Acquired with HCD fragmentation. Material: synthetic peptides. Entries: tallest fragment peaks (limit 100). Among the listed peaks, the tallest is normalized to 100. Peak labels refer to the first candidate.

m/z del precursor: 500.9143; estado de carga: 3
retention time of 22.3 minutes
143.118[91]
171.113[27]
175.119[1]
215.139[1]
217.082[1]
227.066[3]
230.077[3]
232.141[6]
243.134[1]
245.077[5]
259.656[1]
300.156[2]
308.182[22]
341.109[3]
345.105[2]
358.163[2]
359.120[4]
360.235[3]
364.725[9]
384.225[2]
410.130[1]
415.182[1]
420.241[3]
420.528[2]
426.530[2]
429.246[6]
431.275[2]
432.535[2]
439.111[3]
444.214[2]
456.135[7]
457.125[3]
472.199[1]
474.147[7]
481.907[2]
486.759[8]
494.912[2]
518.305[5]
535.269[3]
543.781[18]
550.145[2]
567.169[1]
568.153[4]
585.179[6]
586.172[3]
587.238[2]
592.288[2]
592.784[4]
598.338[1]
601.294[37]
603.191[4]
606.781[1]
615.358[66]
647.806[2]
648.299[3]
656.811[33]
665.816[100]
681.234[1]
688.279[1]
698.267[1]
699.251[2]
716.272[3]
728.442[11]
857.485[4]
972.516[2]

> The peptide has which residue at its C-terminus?
R, that is, arginine.

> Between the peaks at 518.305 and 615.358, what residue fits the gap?
Here the gap is 97.053, a match for proline (P) with its residue mass of 97.053.

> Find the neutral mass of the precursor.
1499.721 Da, found by subtracting 1.00728 from the m/z and multiplying the difference by 3.

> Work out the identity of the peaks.
* 175.119 = y1
* 232.141 = y2
* 360.235 = y3
* 431.275 = y4
* 518.305 = y5
* 259.656 = y5(2+)
* 615.358 = y6
* 308.182 = y6(2+)
* 728.442 = y7
* 364.725 = y7(2+)
* 857.485 = y8
* 429.246 = y8(2+)
* 972.516 = y9
* 486.759 = y9(2+)
* 543.781 = y10(2+)
* 601.294 = y11(2+)
* 665.816 = y12(2+)
* 444.214 = y12(3+)
* 481.907 = y13(3+)
* 171.113 = b2
* 300.156 = b3
* 415.182 = b4
* 420.241 = y8-H2O(2+)
* 535.269 = y10-NH3(2+)
* 592.288 = y11-H2O(2+)
* 592.784 = y11-NH3(2+)
* 656.811 = y12-H2O(2+)
* 143.118 = a2
* 494.912 = p-H2O(3+)
* 215.139 = internal IE-CO
* 217.082 = internal ED-CO
* 227.066 = internal ED-H2O
* 230.077 = internal DN
* 243.134 = internal IE
* 245.077 = internal ED
* 341.109 = internal EDN-H2O
* 345.105 = internal DND
* 358.163 = internal IED
* 359.120 = internal EDN
* 384.225 = internal PSAK
* 474.147 = internal EDND

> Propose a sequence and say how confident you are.
  GIEDNDELPSAKGR | 0.99